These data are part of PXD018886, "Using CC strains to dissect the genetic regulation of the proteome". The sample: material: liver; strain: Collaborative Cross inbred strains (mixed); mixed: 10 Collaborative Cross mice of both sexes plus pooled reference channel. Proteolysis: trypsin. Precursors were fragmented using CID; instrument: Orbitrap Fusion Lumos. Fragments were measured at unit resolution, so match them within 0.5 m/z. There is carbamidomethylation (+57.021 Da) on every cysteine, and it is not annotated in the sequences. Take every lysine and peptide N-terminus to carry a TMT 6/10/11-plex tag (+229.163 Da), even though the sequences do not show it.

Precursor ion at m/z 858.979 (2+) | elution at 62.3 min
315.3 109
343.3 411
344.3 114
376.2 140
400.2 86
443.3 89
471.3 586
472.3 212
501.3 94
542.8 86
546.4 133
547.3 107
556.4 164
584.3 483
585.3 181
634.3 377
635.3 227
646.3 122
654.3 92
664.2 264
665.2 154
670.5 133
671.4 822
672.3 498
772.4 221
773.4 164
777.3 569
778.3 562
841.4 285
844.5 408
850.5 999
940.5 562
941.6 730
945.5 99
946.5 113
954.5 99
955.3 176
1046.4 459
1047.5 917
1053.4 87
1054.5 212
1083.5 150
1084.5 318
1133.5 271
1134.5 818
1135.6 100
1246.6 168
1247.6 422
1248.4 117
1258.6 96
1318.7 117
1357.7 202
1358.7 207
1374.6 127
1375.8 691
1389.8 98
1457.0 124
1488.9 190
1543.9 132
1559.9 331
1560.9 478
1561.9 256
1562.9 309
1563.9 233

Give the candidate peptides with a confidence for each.
* LQLSPWESSVVSR - 0.99

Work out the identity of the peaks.
| m/z | ion |
|---|---|
| 315.3 | a1 |
| 343.3 | b1 |
| 443.3 | a2 |
| 471.3 | b2 |
| 472.3 | b2 isotope |
| 547.3 | y5 |
| 556.4 | a3 |
| 584.3 | b3 |
| 585.3 | b3 isotope |
| 634.3 | y6 |
| 654.3 | b4-NH3 |
| 671.4 | b4 |
| 954.5 | b6 |
| 1046.4 | y9 |
| 1083.5 | b7 |
| 1133.5 | y10 |
| 1246.6 | y11 |
| 1374.6 | y12 |

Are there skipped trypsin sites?
It has none.

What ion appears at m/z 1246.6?
m/z 1246.6 is due to y11, that is, the last 11 residues (LSPWESSVVSR), charge 1+.

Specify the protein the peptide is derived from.
Ensconsin (Map7, O88735), residues 216 to 228.

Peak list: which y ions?
y5, y6, y9, y10, y11 and y12.